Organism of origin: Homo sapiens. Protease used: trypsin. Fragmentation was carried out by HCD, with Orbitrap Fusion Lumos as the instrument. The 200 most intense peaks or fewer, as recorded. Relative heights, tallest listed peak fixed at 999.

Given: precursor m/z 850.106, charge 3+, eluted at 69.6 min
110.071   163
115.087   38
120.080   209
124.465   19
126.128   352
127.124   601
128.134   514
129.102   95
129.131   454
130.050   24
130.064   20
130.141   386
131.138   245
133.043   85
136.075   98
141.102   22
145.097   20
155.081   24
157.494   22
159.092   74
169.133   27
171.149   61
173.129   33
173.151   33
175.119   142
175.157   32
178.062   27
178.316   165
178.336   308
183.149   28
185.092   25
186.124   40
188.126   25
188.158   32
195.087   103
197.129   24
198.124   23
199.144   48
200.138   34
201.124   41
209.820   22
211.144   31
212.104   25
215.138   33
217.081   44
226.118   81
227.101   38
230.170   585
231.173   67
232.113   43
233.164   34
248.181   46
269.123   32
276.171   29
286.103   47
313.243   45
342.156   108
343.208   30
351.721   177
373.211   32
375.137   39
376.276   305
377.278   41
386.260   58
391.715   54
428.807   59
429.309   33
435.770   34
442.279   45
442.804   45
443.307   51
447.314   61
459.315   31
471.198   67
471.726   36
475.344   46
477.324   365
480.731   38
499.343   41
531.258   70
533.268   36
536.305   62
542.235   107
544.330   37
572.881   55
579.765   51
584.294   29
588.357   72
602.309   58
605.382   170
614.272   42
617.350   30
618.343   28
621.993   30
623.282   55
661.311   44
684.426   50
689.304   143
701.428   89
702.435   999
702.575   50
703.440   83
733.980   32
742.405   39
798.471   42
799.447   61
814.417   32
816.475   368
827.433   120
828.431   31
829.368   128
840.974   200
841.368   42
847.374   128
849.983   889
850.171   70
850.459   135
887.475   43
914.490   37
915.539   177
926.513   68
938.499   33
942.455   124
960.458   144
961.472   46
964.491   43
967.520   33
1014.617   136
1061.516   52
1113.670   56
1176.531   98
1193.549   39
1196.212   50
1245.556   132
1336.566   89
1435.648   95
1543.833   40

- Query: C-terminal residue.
  Residue: lysine (K).

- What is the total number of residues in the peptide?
  21 amino acid residues.

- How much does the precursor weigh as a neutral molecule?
  That works out to 2547.296 Da: (m/z − 1.00728) × 3.

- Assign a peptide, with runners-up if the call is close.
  {"GHFEAFGTLTDC(+57.02)VVVVNPQTK(+229.16)": 0.99}

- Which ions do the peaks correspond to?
  y1+ (376.276); y2+ (477.324); y3+ (605.382); y4+ (702.435); y4++ (351.721); y5+ (816.475); y6+ (915.539); y7+ (1014.617); b2+ (195.087); b3+ (342.156); b4+ (471.198); b5+ (542.235); b6+ (689.304); b8+ (847.374); b9+ (960.458); b9++ (480.731); b10++ (531.258); b11+ (1176.531); b12+ (1336.566); y2-H2O+ (459.315); y3-NH3+ (588.357); y4-H2O+ (684.426); y4-NH3++ (343.208); y5-H2O+ (798.471); y5-NH3+ (799.447); b8-H2O+ (829.368); b9-H2O+ (942.455); b9-H2O++ (471.726); b11-H2O++ (579.765); a6+ (661.311); int(VV-CO) (171.149); int(TL-H2O) (197.129); int(PQ-CO) (198.124); int(VV) (199.144); int(NP) (212.104); int(TL) (215.138); int(TD) (217.081); int(PQ) (226.118); int(GTLT) (373.211); H immonium (110.071); F immonium (120.080); C(cam) immonium (133.043); intact tag (230.170); reporter (126.128); reporter (127.124); reporter (128.134); reporter (129.131); reporter (130.141); reporter (131.138); intact tag isotope (231.173); y1+ isotope (377.278); y4+ isotope (703.440)

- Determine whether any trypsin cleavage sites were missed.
  No site was missed.